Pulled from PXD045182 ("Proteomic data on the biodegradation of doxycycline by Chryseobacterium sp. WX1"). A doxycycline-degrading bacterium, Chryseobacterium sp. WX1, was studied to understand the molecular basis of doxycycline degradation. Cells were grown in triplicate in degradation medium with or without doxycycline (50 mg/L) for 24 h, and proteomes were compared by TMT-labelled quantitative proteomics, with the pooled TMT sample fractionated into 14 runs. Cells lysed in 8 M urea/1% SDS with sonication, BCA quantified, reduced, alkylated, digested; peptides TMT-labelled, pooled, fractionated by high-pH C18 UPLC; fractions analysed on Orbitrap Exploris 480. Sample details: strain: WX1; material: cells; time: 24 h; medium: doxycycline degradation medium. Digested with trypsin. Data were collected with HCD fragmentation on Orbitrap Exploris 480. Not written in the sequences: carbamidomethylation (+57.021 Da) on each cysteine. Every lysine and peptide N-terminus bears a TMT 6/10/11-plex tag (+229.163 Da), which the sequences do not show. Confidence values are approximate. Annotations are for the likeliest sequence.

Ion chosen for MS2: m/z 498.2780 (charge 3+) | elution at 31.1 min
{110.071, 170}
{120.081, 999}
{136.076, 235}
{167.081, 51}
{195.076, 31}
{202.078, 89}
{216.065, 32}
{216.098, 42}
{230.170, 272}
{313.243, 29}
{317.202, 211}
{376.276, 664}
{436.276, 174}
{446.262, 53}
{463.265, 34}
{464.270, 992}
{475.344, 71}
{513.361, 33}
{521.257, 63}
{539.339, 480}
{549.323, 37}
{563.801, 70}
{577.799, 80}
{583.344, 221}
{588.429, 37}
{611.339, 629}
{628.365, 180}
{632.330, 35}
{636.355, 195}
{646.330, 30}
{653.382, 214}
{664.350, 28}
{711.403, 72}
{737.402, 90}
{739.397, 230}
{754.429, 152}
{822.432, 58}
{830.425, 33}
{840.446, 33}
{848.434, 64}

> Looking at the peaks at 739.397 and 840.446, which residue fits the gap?
The peaks are 101.049 apart, matching threonine (T) with residue mass 101.048.

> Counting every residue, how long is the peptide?
8 residues long.

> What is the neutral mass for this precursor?
The value is 1491.812 Da, the product of (m/z − 1.00728) and 3.

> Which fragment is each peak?
376.276 [y1 +K], 539.339 [y2 +Y], 653.382 [y3 +N], 754.429 [y4 +T], 317.202 [b1 +S], 464.270 [b2 +F], 611.339 [b3 +F], 739.397 [b4 +Q], 840.446 [b5 +T], 636.355 [y3-17], 737.402 [y4-17], 446.262 [b2-18], 822.432 [b5-18], 436.276 [a2], 583.344 [a3], 711.403 [a4], 216.098 [TN internal], 120.081 [Imm-F], 136.076 [Imm-Y], 230.170 [tag ion]

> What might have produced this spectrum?
SFFQTNYK
Reliability: 0.99

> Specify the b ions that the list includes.
b1, b2, b3, b4 and b5.

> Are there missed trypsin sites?
There are none.